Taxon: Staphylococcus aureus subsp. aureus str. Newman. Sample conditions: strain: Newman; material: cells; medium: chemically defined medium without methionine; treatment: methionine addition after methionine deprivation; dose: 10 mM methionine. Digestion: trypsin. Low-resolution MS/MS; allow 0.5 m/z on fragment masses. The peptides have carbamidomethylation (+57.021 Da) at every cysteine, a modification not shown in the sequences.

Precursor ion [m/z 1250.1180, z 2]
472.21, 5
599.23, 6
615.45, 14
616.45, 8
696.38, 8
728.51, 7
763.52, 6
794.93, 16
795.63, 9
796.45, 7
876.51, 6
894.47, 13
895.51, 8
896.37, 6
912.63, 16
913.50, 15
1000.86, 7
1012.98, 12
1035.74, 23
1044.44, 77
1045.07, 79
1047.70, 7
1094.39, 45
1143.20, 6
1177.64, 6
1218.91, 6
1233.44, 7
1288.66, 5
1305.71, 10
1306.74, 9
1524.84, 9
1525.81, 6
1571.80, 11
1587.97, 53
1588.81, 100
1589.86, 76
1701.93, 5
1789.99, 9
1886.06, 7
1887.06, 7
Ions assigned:
- y20^2+, 1044.44
- y15, 1587.97
- b9, 912.63
- y6, 615.45
- b9-H2O or y17^2+, 894.47
- b13-H2O, 1305.71
- y18-NH3 iso1, 1887.06
- y18-NH3, 1886.06
- y10, 1047.70
- y7, 728.51
- b12-H2O, 1177.64
- y22^2+, 1143.20
Candidate: ITVVPSDSIPADQEGM[Oxidation]DIGPNTVK
Conf.: 0.90
Modified residues: oxidation on M16 | Calculated mass: 2498.2210 Da | Cleavages seen: 6 of 23 | From protein: Phosphoglycerate kinase (pgk, A6QF82) | Residues: 280-303 | Taxon: Staphylococcus aureus | Measured neutral mass: 2498.221 Da | Stretches of unproven order: I1-T2, P5-I9, P10-E14, G15-D17, G19-K24